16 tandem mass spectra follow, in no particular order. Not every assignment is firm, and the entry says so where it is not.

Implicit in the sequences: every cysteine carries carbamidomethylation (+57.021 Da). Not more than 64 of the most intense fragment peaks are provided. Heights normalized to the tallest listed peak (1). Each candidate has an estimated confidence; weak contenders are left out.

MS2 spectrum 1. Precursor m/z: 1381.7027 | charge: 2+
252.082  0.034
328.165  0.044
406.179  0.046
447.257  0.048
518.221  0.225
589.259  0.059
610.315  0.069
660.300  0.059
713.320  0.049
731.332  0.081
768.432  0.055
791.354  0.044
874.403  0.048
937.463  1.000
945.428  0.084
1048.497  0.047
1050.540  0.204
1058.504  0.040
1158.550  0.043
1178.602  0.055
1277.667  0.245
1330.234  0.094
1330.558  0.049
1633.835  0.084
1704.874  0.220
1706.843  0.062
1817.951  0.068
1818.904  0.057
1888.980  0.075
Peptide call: DVPTFGDAAAIADQIVQLPTEYSNVK
Reliability: 90%
Other candidates: none
Precursor error: +3.5 ppm; Explained intensity: 77%; Order not fixed by the main ion series: D1-A9, D13-I15, P19-E21, S23-K26
Peaks accounted for: 937.463 (y8), 1277.667 (y11), 518.221 (internal PTFGD), 1704.874 (y15), 1050.540 (y9), 945.428 (b10), 1633.835 (y14), 1888.980 (y17), 610.315 (y5), 1817.951 (y16), 589.259 (internal PTFGDA), 1178.602 (y10), 874.403 (b9), 447.257 (y4), 1058.504 (b11)

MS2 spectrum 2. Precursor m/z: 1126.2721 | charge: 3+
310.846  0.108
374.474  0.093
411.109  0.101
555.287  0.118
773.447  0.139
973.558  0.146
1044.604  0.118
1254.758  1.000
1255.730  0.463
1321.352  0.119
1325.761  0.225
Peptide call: VAAYEVLNTFVQQSATESLAPIASLSGVILER
Reliability: 60%
Other candidates: none of these, 40%
Peaks accounted for: 1254.758 (y12), 1325.761 (y13), 973.558 (y9), 773.447 (y7), 1044.604 (y10)

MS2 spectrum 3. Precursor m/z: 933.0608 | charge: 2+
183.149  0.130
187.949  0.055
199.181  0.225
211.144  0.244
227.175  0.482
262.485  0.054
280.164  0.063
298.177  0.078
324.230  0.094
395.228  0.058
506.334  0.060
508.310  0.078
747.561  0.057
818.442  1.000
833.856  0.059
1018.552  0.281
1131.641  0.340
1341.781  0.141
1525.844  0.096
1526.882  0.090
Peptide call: LLLPSPILSIPEFNAIK
Reliability: 90%
Other candidates: none
Precursor error: -0.2 ppm; Explained intensity: 91%; Order not fixed by the main ion series: P4-S5, P6-I7, S9-I10, P11-K17
Peaks accounted for: 818.442 (y7), 227.175 (b2), 1131.641 (y10), 1018.552 (y9), 211.144 (internal LP), 199.181 (a2), 1341.781 (y12), 183.149 (internal LP-CO), 1525.844 (y14), 324.230 (internal LLP), 298.177 (internal LPS), 508.310 (internal PSPIL), 280.164 (internal LPS-H2O), 506.334 (b5-H2O), 395.228 (internal LPSP)

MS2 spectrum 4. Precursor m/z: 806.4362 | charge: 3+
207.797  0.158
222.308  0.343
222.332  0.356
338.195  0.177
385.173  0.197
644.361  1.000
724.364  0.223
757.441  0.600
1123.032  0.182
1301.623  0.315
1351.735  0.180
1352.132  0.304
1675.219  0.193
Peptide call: IPENNGVLSFTEFVLLPASELK
Reliability: 60%
Other candidates: none of these, 40%
Peaks accounted for: 644.361 (y6), 757.441 (y7), 1301.623 (b12), 724.364 (b7), 385.173 (internal PASE)

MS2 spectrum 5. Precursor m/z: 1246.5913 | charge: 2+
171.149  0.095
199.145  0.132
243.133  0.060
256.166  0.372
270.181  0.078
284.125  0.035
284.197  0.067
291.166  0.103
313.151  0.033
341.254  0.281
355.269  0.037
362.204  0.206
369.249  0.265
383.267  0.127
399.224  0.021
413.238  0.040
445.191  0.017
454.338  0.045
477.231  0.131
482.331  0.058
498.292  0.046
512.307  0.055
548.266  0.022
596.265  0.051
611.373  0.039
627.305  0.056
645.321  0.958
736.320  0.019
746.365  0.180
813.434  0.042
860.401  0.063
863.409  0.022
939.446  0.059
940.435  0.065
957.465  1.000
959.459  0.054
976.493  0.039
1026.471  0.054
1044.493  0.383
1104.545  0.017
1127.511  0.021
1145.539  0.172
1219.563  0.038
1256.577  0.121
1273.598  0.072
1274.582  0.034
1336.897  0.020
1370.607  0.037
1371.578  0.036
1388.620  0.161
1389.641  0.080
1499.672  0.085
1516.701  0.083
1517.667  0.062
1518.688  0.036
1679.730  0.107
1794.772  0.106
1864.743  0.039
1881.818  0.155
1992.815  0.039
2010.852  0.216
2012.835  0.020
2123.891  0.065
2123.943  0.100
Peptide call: VVGIIESDYQDQTSPNTPADAGSK
Reliability: 99%
Other candidates: none
Precursor error: -1.4 ppm; Explained intensity: 92%; Order not fixed by the main ion series: G22-K24
Peaks accounted for: 957.465 (y10), 645.321 (y7), 1044.493 (y11), 256.166 (b3), 341.254 (a4), 369.249 (b4), 2010.852 (y19), 362.204 (y4), 746.365 (y8), 1145.539 (y12), 1388.620 (y14), 1881.818 (y18), 199.145 (b2), 477.231 (y5), 383.267 (internal VGII), 1256.577 (y13-NH3), 1679.730 (y16), 1794.772 (y17), 291.166 (y3), 2123.943 (y20), 171.149 (a2), 1499.672 (y15-NH3), 1516.701 (y15), 270.181 (internal VGI), 1273.598 (y13), 284.197 (internal GII), 940.435 (y10-NH3), 860.401 (y9), 243.133 (internal IE), 939.446 (y10-H2O), 482.331 (b5), 627.305 (y7-H2O), 1026.471 (y11-H2O), 596.265 (internal PNTPAD), 454.338 (a5), 813.434 (b8), 413.238 (internal GIIE), 611.373 (b6), 1992.815 (y19-H2O), 976.493 (b9), 1219.563 (b11), 1370.607 (y14-H2O), 1518.688 (b14-NH3), 1371.578 (y14-NH3), 284.125 (internal PAD), 313.151 (internal PNT), 548.266 (y6), 1127.511 (y12-H2O), 1104.545 (b10), 445.191 (internal IESD)

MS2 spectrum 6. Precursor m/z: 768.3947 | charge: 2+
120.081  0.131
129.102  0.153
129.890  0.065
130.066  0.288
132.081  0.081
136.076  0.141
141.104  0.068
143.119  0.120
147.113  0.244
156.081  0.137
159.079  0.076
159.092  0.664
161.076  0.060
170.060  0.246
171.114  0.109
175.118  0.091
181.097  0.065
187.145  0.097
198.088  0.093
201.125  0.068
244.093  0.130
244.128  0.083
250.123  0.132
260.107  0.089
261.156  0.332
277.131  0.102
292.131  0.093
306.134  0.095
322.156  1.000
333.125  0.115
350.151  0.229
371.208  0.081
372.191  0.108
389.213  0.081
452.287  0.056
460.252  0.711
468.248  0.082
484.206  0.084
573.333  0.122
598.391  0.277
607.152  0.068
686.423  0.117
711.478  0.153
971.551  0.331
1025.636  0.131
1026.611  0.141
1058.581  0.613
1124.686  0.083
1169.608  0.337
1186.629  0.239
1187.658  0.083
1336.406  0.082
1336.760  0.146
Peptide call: WYQSGLDLIAQNK
Reliability: 99%
Other candidates: none
Precursor error: -2.0 ppm; Explained intensity: 61%; Order not fixed by the main ion series: W1-Y2, G5-D7
Peaks accounted for: 322.156 (a2), 460.252 (y4), 159.092 (imm(W)), 1058.581 (y10), 1169.608 (y11-NH3), 261.156 (y2), 971.551 (y9), 147.113 (y1), 1186.629 (y11), 350.151 (b2), 129.102 (y1-H2O), 136.076 (imm(Y)), 573.333 (y5), 143.119 (internal GL-CO), 686.423 (y6), 171.114 (internal GL), 372.191 (y3-NH3), 292.131 (internal YQ), 244.128 (y2-NH3), 389.213 (y3)

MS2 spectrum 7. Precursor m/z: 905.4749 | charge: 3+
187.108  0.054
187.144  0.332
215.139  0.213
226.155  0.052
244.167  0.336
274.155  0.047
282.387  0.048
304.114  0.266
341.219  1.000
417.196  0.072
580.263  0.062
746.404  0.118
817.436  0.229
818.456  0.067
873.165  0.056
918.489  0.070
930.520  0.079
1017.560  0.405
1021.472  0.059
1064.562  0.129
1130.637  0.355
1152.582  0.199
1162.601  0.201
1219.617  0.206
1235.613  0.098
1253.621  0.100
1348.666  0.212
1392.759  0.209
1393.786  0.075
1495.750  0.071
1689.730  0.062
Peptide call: TLVSIGTHDLDTIEGPFTYEALPPK
Reliability: 90%
Other candidates: none
Precursor error: +6.6 ppm; Explained intensity: 62%; Order not fixed by the main ion series: T1-L2, V3-D11, P16-F17, Y19-L22, P24-K25
Peaks accounted for: 341.219 (y3), 244.167 (y2), 187.144 (a2), 817.436 (y7), 215.139 (b2), 1348.666 (y12), 1219.617 (y11), 1162.601 (y10), 1152.582 (b11), 1253.621 (b12), 1235.613 (b12-H2O), 1495.750 (b14), 918.489 (y8), 187.108 (internal VS), 226.155 (y2-H2O)

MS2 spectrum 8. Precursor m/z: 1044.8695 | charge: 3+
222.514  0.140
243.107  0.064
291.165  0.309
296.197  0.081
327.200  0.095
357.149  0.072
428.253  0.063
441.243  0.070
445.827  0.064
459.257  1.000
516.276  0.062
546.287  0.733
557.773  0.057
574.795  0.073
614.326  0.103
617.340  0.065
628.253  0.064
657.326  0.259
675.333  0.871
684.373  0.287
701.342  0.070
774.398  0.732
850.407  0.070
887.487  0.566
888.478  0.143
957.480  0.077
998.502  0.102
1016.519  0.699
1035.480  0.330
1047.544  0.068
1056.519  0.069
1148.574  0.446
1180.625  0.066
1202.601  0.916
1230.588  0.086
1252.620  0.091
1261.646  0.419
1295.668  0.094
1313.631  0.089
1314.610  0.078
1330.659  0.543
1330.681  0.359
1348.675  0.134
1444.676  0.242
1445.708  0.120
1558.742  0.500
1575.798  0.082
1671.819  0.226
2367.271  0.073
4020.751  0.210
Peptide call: TPTKWSNGYLLSLLNNQWELVESPAGSK
Reliability: 99%
Other candidates: none
Precursor error: -1.9 ppm; Explained intensity: 81%; Order not fixed by the main ion series: T1-K4, S6-Y9, P24-A25, G26-K28
Peaks accounted for: 459.257 (y5), 1202.601 (y11), 675.333 (y7), 546.287 (y6), 774.398 (y8), 1016.519 (y10), 887.487 (y9), 1330.659 (y12), 1558.742 (y14), 1148.574 (b10), 1261.646 (b11), 1330.681 (b12-H2O), 1035.480 (b9), 291.165 (y3), 657.326 (y7-H2O), 1671.819 (y15), 1348.675 (b12), 614.326 (b5), 998.502 (y10-H2O), 327.200 (internal PTK), 1313.631 (y12-NH3), 957.480 (b17-NH3(2+)), 574.795 (b10(2+)), 357.149 (internal NNQ), 441.243 (y5-H2O), 243.107 (internal NQ), 428.253 (b4)

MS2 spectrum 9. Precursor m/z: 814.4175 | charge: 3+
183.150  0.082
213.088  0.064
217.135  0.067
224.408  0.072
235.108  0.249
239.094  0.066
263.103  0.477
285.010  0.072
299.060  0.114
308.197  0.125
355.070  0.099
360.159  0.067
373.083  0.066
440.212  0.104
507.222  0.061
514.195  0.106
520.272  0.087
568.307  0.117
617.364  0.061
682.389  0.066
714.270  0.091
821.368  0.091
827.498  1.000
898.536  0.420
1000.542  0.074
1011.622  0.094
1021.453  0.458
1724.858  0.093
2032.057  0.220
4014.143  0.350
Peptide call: FDFPPLPDWDAEIAPLNDKLK
Reliability: 90%
Other candidates: none
Precursor error: -0.3 ppm; Explained intensity: 64%; Order not fixed by the main ion series: F1-D2, P5-L6, P7-E12, P15-L16, N17-K21
Peaks accounted for: 827.498 (y7), 263.103 (b2), 898.536 (y8), 235.108 (a2), 2032.057 (y18), 308.197 (internal PPL), 568.307 (internal PLNDK), 514.195 (internal PDWD), 440.212 (internal PLND), 1011.622 (y9), 1724.858 (y15), 714.270 (internal PDWDAE), 213.088 (internal PD), 617.364 (y5), 507.222 (b4)

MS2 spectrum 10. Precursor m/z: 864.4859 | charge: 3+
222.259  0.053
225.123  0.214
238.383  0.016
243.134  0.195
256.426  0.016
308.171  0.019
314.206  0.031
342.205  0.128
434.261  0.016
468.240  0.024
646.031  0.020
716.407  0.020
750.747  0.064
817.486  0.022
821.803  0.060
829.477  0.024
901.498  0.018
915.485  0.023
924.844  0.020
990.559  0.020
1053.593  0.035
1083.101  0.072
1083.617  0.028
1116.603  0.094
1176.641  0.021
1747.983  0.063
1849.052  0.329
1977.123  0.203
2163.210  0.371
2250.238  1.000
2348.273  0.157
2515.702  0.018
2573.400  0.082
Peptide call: [Acetyl]-SLVSGEKTNFQFILRLLNTNVR
Reliability: 90%
Other candidates: none
Precursor error: +4.9 ppm; Explained intensity: 81%; Order not fixed by the main ion series: S1-L2, F10-R15, L17-R22
Peaks accounted for: 2250.238 (y19), 2163.210 (y18), 1849.052 (y15), 225.123 (b2-H2O), 1977.123 (y16), 243.134 (b2), 342.205 (b3), 1116.603 (y19-H2O(2+)), 750.747 (y19(3+)), 1747.983 (y14), 1053.593 (y17(2+)), 314.206 (a3), 829.477 (y7), 468.240 (b5-H2O), 817.486 (y13(2+)), 716.407 (y6)

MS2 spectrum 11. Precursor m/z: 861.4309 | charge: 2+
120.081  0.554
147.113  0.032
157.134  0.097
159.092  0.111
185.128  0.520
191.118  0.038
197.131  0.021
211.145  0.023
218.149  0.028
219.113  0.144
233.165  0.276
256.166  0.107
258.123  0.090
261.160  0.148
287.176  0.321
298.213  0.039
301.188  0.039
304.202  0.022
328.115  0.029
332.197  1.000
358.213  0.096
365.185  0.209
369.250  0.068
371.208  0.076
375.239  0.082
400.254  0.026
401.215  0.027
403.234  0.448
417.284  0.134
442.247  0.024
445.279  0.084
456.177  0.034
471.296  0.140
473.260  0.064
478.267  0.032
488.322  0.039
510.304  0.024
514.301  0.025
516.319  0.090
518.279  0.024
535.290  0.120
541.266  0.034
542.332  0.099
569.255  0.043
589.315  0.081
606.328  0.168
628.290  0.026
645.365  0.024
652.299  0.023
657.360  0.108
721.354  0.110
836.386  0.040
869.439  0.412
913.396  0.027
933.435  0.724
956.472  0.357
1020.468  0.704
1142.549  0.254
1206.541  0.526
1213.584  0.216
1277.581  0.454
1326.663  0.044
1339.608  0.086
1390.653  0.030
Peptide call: IAFIAWSPDDAGIM[Oxidation]AK
Reliability: 99%
Other candidates: none
Precursor error: -1.3 ppm; Explained intensity: 87%; Order not fixed by the main ion series: I1-A2
Peaks accounted for: 332.197 (b3), 933.435 (y9), 1020.468 (y10), 120.081 (imm(F)), 1206.541 (y11), 185.128 (b2), 1277.581 (y12), 403.234 (internal AFIA), 869.439 (y9-CH4SO), 956.472 (y10-CH4SO), 233.165 (internal FI-CO), 1142.549 (y11-CH4SO), 1213.584 (y12-CH4SO), 365.185 (y3), 606.328 (y6), 261.160 (internal FI), 219.113 (internal AF), 471.296 (y5-CH4SO), 417.284 (a4), 535.290 (y5), 159.092 (imm(W)), 721.354 (y7), 657.360 (y7-CH4SO), 542.332 (y6-CH4SO), 157.134 (a2), 258.123 (internal AW), 516.319 (b5), 445.279 (b4), 371.208 (internal IAW), 1326.663 (y13-CH4SO), 569.255 (internal PDDAGI), 836.386 (y8), 488.322 (a5), 301.188 (y3-CH4SO), 191.118 (internal AF-CO), 478.267 (y4), 147.113 (y1), 1390.653 (y13), 328.115 (internal PDD), 218.149 (y2), 518.279 (internal FIAW), 304.202 (a3)

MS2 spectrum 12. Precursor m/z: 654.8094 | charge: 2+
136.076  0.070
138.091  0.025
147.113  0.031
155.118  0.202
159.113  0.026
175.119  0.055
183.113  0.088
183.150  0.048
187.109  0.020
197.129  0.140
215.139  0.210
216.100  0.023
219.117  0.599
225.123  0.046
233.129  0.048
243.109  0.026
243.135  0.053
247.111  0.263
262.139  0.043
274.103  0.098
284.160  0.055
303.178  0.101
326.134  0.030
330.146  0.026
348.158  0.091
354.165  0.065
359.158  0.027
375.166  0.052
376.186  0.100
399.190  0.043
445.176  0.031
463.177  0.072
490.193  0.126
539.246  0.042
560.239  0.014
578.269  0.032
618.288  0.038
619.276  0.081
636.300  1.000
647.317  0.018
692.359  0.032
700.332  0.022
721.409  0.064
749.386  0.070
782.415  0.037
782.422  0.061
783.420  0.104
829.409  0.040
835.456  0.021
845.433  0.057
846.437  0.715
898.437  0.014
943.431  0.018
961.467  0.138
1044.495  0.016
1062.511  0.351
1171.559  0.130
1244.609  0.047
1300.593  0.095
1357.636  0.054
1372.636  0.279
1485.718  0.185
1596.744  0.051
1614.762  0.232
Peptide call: M[Oxidation]VTDPLPYNDK
Reliability: 99%
Other candidates: none
Precursor error: -1.9 ppm; Explained intensity: 60%; Order not fixed by the main ion series: M1-V2
Peaks accounted for: 636.300 (y5), 846.437 (y7), 219.117 (a2), 1062.511 (y9), 247.111 (b2), 961.467 (y8), 490.193 (internal PYND), 376.186 (y3), 348.158 (b3), 183.113 (b2-CH4SO), 619.276 (y5-NH3), 136.076 (imm(Y)), 749.386 (y6), 284.160 (b3-CH4SO), 375.166 (internal PYN), 262.139 (y2), 399.190 (b4-CH4SO), 539.246 (y4), 829.409 (y7-NH3), 618.288 (y5-H2O), 445.176 (b4-H2O), 147.113 (y1), 359.158 (y3-NH3), 330.146 (b3-H2O), 700.332 (internal PLPYND), 1044.495 (y9-H2O), 560.239 (b5)

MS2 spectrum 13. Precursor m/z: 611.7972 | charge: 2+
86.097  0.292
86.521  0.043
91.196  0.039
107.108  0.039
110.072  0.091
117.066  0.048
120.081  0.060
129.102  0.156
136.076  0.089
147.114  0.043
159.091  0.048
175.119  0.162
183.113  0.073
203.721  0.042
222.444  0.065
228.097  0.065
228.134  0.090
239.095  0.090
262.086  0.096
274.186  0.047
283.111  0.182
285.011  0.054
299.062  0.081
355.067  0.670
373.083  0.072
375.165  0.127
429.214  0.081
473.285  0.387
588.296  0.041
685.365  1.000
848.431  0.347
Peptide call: LNM[Oxidation]YPDGGIAR
Reliability: 99%
Other candidates: none
Precursor error: -1.1 ppm; Explained intensity: 55%; Order not fixed by the main ion series: L1-N2, P5-D6, G7-A10
Peaks accounted for: 685.365 (y7), 473.285 (y5), 848.431 (y8), 86.097 (imm(L/I)), 175.119 (y1), 375.165 (b3), 262.086 (internal NM[Oxidation]), 228.134 (b2), 136.076 (imm(Y))

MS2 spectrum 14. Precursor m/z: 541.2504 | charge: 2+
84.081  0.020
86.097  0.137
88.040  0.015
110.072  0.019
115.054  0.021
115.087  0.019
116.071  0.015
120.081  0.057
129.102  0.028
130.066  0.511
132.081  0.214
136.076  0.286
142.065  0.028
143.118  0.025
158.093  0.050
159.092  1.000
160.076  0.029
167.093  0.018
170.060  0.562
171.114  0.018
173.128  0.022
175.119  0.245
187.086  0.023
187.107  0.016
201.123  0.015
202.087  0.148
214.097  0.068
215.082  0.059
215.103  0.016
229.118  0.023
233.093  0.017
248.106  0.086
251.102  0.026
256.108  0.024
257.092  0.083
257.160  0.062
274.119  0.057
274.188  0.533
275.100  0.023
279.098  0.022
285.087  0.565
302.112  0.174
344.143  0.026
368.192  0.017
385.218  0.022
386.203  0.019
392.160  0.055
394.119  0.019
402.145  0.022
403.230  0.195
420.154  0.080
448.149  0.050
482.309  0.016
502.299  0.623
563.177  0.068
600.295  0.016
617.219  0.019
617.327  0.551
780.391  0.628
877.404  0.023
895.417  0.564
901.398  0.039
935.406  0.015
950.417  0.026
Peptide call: WDYDVEVR
Reliability: 99%
Other candidates: none
Precursor error: -1.3 ppm; Explained intensity: 61%; Order not fixed by the main ion series: none
Peaks accounted for: 159.092 (imm(W)), 780.391 (y6), 502.299 (y4), 895.417 (y7), 617.327 (y5), 274.188 (y2), 136.076 (imm(Y)), 175.119 (y1), 403.230 (y3), 302.112 (b2), 257.160 (y2-NH3), 274.119 (a2), 158.093 (y1-NH3), 344.143 (internal DVE), 251.102 (internal DY-CO), 229.118 (internal VE), 877.404 (y7-H2O), 279.098 (internal DY), 385.218 (y3-H2O), 386.203 (y3-NH3), 600.295 (y5-NH3), 215.103 (internal DV), 187.107 (internal DV-CO), 201.123 (internal VE-CO), 88.040 (imm(D))

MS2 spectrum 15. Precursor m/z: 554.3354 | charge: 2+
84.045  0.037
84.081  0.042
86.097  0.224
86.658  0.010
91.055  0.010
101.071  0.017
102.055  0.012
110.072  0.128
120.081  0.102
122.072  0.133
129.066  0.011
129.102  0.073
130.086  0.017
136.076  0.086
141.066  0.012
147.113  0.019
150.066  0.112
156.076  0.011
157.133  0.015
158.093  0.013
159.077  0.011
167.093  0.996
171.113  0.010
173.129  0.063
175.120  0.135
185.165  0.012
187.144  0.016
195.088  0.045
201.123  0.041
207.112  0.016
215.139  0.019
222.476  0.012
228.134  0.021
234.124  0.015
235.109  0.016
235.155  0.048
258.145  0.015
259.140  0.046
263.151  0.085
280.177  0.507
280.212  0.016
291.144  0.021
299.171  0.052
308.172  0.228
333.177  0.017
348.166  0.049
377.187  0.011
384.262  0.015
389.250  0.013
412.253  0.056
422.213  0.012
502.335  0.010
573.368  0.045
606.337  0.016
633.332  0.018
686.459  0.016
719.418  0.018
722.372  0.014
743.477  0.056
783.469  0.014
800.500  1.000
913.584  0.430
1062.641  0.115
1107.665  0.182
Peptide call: [Gln->pyro-Glu]-QLRPGALTLR
Reliability: 90%
Other candidates: none
Precursor error: +0.2 ppm; Explained intensity: 13%; Order not fixed by the main ion series: Q1-G5, T8-L9
Peaks accounted for: 86.097 (imm(L/I)), 1107.665 (precursor), 175.120 (y1), 573.368 (y5), 84.045 (a1), 719.418 (b7), 101.071 (imm(Q)), 606.337 (b6), 207.112 (b2-H2O), 389.250 (y3), 158.093 (y1-NH3), 502.335 (y4)

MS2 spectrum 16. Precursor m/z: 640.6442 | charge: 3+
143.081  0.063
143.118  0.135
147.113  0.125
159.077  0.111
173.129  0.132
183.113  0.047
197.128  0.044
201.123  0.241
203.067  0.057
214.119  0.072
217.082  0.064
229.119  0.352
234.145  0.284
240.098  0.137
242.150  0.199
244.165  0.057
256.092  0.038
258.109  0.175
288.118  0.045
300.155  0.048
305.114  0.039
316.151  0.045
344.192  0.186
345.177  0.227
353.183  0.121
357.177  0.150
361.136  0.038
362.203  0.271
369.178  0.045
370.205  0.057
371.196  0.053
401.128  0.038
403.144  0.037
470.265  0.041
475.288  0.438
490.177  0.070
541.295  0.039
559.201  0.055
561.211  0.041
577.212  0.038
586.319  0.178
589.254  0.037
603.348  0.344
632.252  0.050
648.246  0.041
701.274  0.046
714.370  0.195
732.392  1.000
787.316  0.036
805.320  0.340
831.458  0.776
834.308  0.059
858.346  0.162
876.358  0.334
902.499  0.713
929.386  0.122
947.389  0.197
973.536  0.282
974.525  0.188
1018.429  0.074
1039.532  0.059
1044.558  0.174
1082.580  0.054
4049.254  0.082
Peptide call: IDSASDTDAAAAVEQLQSK
Reliability: 99%
Other candidates: none
Precursor error: -0.6 ppm; Explained intensity: 86%; Order not fixed by the main ion series: I1-D2, A4-D6, T7-D8
Peaks accounted for: 732.392 (y6), 831.458 (y7), 902.499 (y8), 475.288 (y4), 229.119 (b2), 603.348 (y5), 805.320 (b8), 876.358 (b9), 234.145 (y2), 973.536 (y9), 362.203 (y3), 201.123 (a2), 345.177 (y3-NH3), 242.150 (internal QL), 947.389 (b10), 714.370 (y6-H2O), 344.192 (y3-H2O), 586.319 (y5-NH3), 258.109 (internal EQ), 1044.558 (y10), 858.346 (b9-H2O), 357.177 (internal VEQ), 240.098 (internal EQ-H2O), 147.113 (y1), 929.386 (b10-H2O), 353.183 (internal EQL-H2O), 159.077 (internal SA), 1018.429 (b11), 214.119 (internal AAA), 217.082 (internal DT), 143.081 (internal AA), 203.067 (internal DS), 371.196 (internal EQL), 300.155 (internal AVE), 316.151 (b3), 369.178 (b4-H2O), 288.118 (internal TDA), 470.265 (internal VEQL), 361.136 (internal DSAS), 403.144 (internal DTDA), 589.254 (b6), 787.316 (b8-H2O)

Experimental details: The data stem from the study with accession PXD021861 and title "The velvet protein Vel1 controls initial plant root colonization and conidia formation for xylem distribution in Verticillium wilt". Species: Verticillium dahliae JR2. Digested with trypsin. The data come from Q Exactive HF. These are deconvoluted peaks, so an ion of higher charge, the precursor included, can appear at its 1+ m/z.